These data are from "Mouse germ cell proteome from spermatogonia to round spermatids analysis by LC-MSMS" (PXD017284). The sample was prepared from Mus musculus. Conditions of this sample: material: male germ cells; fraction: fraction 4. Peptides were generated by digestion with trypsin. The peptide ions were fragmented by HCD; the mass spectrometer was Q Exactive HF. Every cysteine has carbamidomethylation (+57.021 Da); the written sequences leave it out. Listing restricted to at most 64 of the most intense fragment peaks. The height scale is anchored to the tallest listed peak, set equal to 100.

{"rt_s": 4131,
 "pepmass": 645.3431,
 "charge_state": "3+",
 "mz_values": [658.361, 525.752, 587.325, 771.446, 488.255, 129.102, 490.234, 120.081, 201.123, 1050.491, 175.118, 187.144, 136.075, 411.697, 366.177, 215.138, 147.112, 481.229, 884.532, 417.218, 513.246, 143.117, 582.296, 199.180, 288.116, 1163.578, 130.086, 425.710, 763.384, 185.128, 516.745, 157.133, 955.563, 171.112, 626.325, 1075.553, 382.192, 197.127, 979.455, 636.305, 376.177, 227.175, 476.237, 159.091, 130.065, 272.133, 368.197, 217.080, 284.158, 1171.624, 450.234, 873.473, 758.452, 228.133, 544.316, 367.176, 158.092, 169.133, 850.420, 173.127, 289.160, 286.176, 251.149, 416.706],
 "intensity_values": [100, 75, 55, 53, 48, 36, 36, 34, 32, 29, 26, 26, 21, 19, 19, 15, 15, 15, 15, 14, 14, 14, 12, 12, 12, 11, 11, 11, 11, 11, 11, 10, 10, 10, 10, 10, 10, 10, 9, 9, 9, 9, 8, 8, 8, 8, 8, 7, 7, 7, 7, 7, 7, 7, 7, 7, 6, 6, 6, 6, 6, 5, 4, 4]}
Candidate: DIHFLHSEALLAVAQNR
P(correct): 0.99
Molecular formula: C86H136N26O25; Precursor mass error: -4.9 ppm; Intensity explained: 74%; Bonds covered: 14 of 16; Source protein: WD repeat-containing protein 46 (Wdr46, Q9Z0H1); Residues: 240-256; Protein's organism: Mus musculus; Observed mass: 1933.007 Da
Matched peaks:
120.081,imm. F
143.117,internal AV-CO
157.133,internal AL-CO
158.092,y(1)-NH3
171.112,internal AV
175.118,y(1)
185.128,internal AL
199.180,internal LL-CO
201.123,a(2)
217.080,internal SE
227.175,internal LL
251.149,internal IH
272.133,y(2)-NH3
288.116,internal SEA
289.160,y(2)
366.177,b(3)
382.192,b(6)^2
416.706,b(7)-H2O^2
417.218,y(3)
425.710,b(7)^2
481.229,b(8)-H2O^2
488.255,y(4)
490.234,b(8)^2
513.246,b(4)
516.745,b(9)-H2O^2
525.752,b(9)^2
582.296,b(10)^2
587.325,y(5)
626.325,b(5)
658.361,y(6)
763.384,b(6)
771.446,y(7)
850.420,b(7)
884.532,y(8)
955.563,y(9)
979.455,b(8)
1050.491,b(9)
1163.578,b(10)
1171.624,y(11)